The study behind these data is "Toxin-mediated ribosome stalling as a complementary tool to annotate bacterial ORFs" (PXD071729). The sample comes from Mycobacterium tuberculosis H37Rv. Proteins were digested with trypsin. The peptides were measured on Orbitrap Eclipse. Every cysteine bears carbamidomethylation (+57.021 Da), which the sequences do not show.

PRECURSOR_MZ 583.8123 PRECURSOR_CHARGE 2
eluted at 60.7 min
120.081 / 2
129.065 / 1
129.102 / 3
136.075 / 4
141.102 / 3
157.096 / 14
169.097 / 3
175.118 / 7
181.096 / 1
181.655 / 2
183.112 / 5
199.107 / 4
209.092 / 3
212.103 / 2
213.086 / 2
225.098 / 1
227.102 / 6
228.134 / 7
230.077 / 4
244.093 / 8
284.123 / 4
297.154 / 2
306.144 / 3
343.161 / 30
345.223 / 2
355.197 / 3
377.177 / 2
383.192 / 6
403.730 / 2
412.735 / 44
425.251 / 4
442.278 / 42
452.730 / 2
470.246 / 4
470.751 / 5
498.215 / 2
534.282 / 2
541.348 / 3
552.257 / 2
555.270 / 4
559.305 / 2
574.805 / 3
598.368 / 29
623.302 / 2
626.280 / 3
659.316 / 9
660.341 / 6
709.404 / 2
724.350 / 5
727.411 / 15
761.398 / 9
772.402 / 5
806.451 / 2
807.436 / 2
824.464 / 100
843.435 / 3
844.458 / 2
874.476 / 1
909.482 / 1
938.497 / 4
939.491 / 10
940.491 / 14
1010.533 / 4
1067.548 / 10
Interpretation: VGADPEGVPGLR (confidence 99%)
Mods: none
Calculated mass: 1165.6091 Da
Precursor error: +0.8 ppm
Backbone bonds with an ion: 10 of 11
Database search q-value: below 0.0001
Organism: Mycobacterium tuberculosis
Residues the ladder does not order: G10-L11
Fragment annotation: 129.065 internal GA; 129.102 a2; 157.096 b2; 175.118 y1; 213.086 internal DP; 228.134 b3; 244.093 internal GAD; 284.123 internal ADP; 343.161 b4; 345.223 y3; 355.197 y7-H2O++; 383.192 internal PEGV; 403.730 y8-H2O++; 412.735 y8++; 425.251 y4-NH3; 442.278 y4; 470.246 y9++; 470.751 y9++ isotope; 534.282 y11++; 541.348 y5; 574.805 parent-H2O++; 598.368 y6; 626.280 b7; 709.404 y7-H2O; 727.411 y7; 806.451 y8-H2O; 807.436 y8-NH3; 824.464 y8; 939.491 y9; 1010.533 y10; 1067.548 y11
Likely interfering peptide: EPPALGYTYR, 2+, precursor 583.80. Ions: 227.102 b2; 659.316 y5; 772.402 y6; 843.435 y7; 940.491 y8